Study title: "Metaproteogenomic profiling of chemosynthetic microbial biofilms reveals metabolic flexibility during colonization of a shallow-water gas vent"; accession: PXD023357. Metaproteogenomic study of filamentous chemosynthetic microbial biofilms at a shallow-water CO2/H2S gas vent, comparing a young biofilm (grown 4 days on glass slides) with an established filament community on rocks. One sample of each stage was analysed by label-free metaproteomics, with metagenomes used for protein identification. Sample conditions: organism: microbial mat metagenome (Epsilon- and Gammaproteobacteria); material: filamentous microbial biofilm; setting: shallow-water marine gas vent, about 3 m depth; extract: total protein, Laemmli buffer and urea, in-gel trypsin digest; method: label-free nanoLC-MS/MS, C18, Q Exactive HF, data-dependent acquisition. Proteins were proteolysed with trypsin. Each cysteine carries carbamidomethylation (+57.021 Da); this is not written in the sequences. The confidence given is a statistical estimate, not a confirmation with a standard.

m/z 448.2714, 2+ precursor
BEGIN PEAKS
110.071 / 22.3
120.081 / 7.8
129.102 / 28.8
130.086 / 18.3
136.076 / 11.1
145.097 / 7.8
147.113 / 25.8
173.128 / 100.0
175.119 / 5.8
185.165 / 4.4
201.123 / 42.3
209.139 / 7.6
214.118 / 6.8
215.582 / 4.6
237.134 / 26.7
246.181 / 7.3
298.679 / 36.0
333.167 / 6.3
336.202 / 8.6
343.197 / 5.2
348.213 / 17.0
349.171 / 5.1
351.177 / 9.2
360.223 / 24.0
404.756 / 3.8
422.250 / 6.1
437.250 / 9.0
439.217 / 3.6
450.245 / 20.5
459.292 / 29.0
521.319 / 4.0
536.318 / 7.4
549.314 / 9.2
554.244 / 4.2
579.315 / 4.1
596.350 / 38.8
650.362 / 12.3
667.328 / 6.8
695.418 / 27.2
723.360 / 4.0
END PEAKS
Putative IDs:
  SLVHVNVK, 0.99
Mods: none; Chemical formula: C40H70N12O11; Precursor error: -0.5 ppm; Share of listed intensity explained: 85%; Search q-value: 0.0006; Precursor neutral mass: 894.528 Da; Stretches of unproven order: none
Peaks accounted for: 110.071 = immonium H | 129.102 = y1-H2O | 130.086 = y1-NH3 | 147.113 = y1 | 173.128 = a2 | 201.123 = b2 | 209.139 = int(VH-CO) | 214.118 = int(VN) | 237.134 = int(VH) | 246.181 = y2 | 298.679 = y5 2+ | 336.202 = int(VHV) | 343.197 = y3-NH3 | 348.213 = y6 2+ | 351.177 = int(HVN) | 360.223 = y3 | 404.756 = y7 2+ | 437.250 = b4 | 450.245 = int(VHVN) | 459.292 = y4 | 536.318 = b5 | 596.350 = y5 | 650.362 = b6 | 695.418 = y6